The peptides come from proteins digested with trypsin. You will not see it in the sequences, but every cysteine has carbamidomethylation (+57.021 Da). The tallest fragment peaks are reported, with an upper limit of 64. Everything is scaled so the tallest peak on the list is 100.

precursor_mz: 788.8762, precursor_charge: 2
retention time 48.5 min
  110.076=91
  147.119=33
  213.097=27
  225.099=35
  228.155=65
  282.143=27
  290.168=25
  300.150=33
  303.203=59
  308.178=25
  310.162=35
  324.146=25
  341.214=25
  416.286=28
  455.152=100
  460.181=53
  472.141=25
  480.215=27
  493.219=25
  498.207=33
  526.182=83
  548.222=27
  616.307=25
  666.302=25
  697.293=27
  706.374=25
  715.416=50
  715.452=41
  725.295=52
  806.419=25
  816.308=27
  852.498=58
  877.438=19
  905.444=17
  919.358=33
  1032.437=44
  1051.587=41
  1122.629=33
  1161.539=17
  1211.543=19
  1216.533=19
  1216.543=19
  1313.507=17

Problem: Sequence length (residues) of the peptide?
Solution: The peptide is 15 residues long.

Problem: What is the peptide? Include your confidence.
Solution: DSDHAAQHGIELGVK (0.99)

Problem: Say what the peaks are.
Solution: y3 (303.20), y4 (416.29), y8 (852.50), y10 (1051.59), y11 (1122.63), b4 (455.15), b5 (526.18), b7 (725.30), b9 (919.36), b9²⁺ (460.18), b10 (1032.44), b13²⁺ (666.30), a7 (697.29)

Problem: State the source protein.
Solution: Outer membrane protein (NCTC13094_01410, A0A377RYG2, Helicobacter pylori), residues 649 to 663; the same sequence is also encoded elsewhere (other genes: 4).

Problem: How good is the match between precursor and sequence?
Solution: Calculation gives m/z 788.8893, hence an error of -16.7 ppm.